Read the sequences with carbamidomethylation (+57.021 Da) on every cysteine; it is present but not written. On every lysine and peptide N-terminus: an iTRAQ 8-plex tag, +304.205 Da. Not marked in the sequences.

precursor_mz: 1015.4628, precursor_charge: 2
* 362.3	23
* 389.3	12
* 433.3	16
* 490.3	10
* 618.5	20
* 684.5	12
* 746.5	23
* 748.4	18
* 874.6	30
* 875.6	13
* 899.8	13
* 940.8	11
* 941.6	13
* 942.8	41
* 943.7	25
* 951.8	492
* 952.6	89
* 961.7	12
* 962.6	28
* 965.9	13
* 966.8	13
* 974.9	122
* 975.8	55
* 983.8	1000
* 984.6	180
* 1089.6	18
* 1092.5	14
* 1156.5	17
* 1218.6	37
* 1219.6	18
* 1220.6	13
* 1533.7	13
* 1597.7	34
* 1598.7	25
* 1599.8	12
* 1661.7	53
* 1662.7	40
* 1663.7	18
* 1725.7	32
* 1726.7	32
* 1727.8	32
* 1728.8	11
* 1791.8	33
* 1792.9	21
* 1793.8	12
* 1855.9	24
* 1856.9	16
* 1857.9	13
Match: GAGQQQSQEM(ox)M(ox)EVDR
Confidence: good
Mods: oxidation on M10 and oxidation on M11
Precursor error: -1.8 ppm
Matched intensity: 11%
Bond coverage: 9 of 14
Peak labels: 1218.6: b9, 1597.7: y13, 874.6: b6, 1598.7: y13 iso1, 1855.9: b14, 362.3: b1, 746.5: b5, 618.5: b4, 1219.6: b9 iso1, 1089.6: b8, 433.3: b2, 1856.9: b14 iso1, 875.6: b6 iso1, 389.3: y3

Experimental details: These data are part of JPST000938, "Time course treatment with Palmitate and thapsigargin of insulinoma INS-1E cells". Derived from Rattus rattus. Sample conditions: material: INS-1E insulinoma cells; strain: INS-1E. Digestion enzyme: trypsin. The spectra come from LTQ Orbitrap Velos, and fragmentation was by CID. Fragments were measured at unit resolution, so match them within 0.5 m/z.